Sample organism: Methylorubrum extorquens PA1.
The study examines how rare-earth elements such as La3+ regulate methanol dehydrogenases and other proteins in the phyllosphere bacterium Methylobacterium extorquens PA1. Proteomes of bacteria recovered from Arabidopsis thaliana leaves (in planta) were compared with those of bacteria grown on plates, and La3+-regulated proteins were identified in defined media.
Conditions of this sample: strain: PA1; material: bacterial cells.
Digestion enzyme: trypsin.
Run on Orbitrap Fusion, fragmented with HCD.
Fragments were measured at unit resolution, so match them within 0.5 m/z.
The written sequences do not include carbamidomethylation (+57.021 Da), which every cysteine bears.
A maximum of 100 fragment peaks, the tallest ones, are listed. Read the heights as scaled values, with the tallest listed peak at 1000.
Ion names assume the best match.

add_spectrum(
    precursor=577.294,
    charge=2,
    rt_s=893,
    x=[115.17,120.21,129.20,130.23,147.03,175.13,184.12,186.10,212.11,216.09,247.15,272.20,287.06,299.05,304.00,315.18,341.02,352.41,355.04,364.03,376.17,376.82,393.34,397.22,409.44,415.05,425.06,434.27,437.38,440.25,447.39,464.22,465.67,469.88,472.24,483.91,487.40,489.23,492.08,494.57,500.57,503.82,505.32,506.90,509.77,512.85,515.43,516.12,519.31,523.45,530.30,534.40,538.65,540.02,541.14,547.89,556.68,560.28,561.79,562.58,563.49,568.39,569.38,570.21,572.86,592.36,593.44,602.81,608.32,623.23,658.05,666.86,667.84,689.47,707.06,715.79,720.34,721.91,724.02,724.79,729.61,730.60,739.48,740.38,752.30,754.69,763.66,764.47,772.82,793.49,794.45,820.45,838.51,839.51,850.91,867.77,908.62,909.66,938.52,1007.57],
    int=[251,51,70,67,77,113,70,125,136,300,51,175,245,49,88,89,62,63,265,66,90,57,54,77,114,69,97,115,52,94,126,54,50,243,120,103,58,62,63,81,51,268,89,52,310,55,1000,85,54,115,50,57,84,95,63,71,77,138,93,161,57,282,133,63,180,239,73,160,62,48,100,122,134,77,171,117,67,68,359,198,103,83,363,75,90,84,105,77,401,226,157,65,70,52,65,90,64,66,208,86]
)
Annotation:
  147.03 y1
  434.27 y3
  505.32 y4
  592.36 y5
  739.48 y6
  938.52 y8
  469.88 y8^2+
  216.09 b2
  287.06 b3
  720.34 b7
  1007.57 b9
  129.20 y1-H2O
  487.40 y4-H2O
  397.22 b4-H2O
  568.39 p-H2O^2+
  120.21 imm F
  593.44 y5 M+1
  740.38 y6 M+1
Sequences that fit:
1) TNAQFSAMRK 99%
Modified residues: none
Molecular formula: C48H80N16O15S
Theoretical neutral mass: 1152.5710 Da
Matched intensity: 22%
Cleavages seen: 7 of 9
Order taken from the database: T1-N2, M8-R9